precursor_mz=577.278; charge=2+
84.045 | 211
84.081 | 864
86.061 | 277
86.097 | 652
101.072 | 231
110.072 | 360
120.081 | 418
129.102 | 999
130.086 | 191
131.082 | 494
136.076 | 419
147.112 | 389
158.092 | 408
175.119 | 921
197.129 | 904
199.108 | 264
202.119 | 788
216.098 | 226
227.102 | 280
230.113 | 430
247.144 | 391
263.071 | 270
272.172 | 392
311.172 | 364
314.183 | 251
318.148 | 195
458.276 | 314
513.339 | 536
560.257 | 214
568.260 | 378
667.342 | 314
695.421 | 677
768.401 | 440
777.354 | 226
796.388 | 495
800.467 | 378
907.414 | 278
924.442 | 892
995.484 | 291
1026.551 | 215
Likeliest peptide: [+57.0215]-TAQEVETYR [60%]
Ion assignments:
175.119 → y1
667.342 → y5
796.388 → y6
924.442 → y7
995.484 → y8
230.113 → b2
158.092 → y1-NH3
907.414 → y7-NH3
131.082 → a1
202.119 → a2
84.045 → imm E-H2O
101.072 → imm Q
136.076 → imm Y

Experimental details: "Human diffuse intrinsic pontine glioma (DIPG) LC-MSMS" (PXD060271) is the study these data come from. The material is from Homo sapiens. Enzymatic digestion was performed using trypsin. MS2 spectra: HCD, acquired on Q Exactive HF.